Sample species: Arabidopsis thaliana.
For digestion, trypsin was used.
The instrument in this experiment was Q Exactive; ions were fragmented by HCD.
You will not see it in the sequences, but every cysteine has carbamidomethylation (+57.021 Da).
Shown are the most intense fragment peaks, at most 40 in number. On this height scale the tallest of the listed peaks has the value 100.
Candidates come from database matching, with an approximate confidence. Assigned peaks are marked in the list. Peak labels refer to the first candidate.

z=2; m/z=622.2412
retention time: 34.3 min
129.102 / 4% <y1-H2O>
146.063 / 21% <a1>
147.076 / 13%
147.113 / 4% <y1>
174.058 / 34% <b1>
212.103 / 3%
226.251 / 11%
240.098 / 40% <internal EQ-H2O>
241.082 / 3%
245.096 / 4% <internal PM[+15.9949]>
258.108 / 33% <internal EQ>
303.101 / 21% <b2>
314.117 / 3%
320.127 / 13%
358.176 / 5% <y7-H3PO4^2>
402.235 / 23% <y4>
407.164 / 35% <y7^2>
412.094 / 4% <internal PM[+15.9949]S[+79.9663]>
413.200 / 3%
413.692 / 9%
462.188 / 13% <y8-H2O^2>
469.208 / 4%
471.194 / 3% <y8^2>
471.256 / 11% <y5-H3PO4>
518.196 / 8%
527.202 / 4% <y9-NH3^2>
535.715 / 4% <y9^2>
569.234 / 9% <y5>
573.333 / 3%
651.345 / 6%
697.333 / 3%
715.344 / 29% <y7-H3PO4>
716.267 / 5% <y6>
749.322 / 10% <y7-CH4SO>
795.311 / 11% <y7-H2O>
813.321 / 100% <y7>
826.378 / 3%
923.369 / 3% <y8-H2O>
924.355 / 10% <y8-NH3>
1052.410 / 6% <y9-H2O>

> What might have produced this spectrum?
[+42.0106]-MEQPM[+15.9949]S[+79.9663]PGTK
Confidence: near certain, 99%

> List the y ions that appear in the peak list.
y1, y4, y5, y6, y7, y8 and y9.

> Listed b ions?
b1 and b2.

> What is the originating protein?
ASCH domain-containing protein (At3g03320, A0A654F3P9), residues 1 to 10 (not unique: other genes encoding it, 2).